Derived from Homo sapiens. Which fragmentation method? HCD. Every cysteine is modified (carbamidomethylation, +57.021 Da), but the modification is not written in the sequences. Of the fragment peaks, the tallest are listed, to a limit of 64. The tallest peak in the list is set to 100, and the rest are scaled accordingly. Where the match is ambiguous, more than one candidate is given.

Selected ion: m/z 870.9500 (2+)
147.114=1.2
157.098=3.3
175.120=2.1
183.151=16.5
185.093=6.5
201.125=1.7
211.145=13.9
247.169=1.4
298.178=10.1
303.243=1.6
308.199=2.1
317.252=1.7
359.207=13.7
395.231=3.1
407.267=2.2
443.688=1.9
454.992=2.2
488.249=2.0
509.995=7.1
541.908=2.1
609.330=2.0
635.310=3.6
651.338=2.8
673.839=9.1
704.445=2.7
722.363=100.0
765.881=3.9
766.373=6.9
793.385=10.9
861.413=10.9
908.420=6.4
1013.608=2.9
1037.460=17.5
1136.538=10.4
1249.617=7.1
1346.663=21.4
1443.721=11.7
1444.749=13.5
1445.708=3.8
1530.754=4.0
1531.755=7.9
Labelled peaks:
| m/z | ion |
|---|---|
| 175.12 | y1 |
| 359.21 | y3 |
| 488.25 | y4 |
| 793.39 | y7 |
| 908.42 | y8 |
| 1037.46 | y9 |
| 1136.54 | y10 |
| 1249.62 | y11 |
| 1346.66 | y12 |
| 673.84 | y12++ |
| 1443.72 | y13 |
| 722.36 | y13++ |
| 1530.75 | y14 |
| 765.88 | y14++ |
| 211.15 | b2 |
| 298.18 | b3 |
| 395.23 | b4 |
| 704.45 | b7 |
| 183.15 | a2 |
| 157.10 | int(SP-CO) |
| 185.09 | int(SP) |
| 201.13 | int(LS) |
| 308.20 | int(PPL) |
| 407.27 | int(PPLV) |
| 651.34 | int(PPLVED) |
Candidate peptides:
  PLSPPLVEDSAFEPSR, probability 0.99
PTMs: none | Elemental formula: C78H121N19O26 | Theoretical neutral mass: 1739.8730 Da | Precursor error: +7.1 ppm | Bonds covered: 11 of 15 | Neutral mass: 1739.885 Da | Residues whose order the peaks leave open: P1-L2, S10-F12, P14-S15